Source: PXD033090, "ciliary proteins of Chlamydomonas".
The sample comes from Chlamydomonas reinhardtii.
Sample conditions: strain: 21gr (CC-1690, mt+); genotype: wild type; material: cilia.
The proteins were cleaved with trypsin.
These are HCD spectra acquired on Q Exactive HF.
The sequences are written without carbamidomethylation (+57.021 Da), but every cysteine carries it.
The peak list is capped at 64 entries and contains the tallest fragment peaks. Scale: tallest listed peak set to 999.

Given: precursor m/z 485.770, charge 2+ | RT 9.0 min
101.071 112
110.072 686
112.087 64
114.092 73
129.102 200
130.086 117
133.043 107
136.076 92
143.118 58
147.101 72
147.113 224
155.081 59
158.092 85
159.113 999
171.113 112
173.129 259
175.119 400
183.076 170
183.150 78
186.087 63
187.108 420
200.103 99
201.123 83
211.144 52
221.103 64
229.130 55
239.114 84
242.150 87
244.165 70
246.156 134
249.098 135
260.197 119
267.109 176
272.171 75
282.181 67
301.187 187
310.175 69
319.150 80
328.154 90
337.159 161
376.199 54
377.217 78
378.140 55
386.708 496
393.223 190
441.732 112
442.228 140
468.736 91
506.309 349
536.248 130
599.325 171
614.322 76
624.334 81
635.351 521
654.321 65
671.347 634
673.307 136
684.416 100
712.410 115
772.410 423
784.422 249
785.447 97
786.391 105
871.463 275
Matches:
#1 VSLGQGQGPK (prob. 99%)
Modifications: none; Formula: C41H71N13O14; Explained intensity: 31%; Bond coverage: 7 of 9; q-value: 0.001; Species: Chlamydomonas reinhardtii; Residues whose order the peaks leave open: Q5-Q7
What each peak is:
101.071 112 imm(Q)
110.072 686 none
112.087 64 none
114.092 73 none
129.102 200 y1-H2O
130.086 117 y1-NH3
133.043 107 none
136.076 92 none
143.118 58 none
147.101 72 none
147.113 224 y1
155.081 59 none
158.092 85 none
159.113 999 a2
171.113 112 none
173.129 259 none
175.119 400 none
183.076 170 none
183.150 78 none
186.087 63 none
187.108 420 b2
200.103 99 none
201.123 83 none
211.144 52 none
221.103 64 none
229.130 55 none
239.114 84 none
242.150 87 none
244.165 70 y2
246.156 134 none
249.098 135 none
260.197 119 none
267.109 176 none
272.171 75 none
282.181 67 b3-H2O
301.187 187 y3
310.175 69 none
319.150 80 none
328.154 90 none
337.159 161 none
376.199 54 none
377.217 78 none
378.140 55 none
386.708 496 none
393.223 190 none
441.732 112 none
442.228 140 none
468.736 91 none
506.309 349 none
536.248 130 none
599.325 171 none
614.322 76 y6
624.334 81 none
635.351 521 none
654.321 65 y7-NH3
671.347 634 y7
673.307 136 none
684.416 100 none
712.410 115 none
772.410 423 none
784.422 249 none
785.447 97 none
786.391 105 none
871.463 275 y9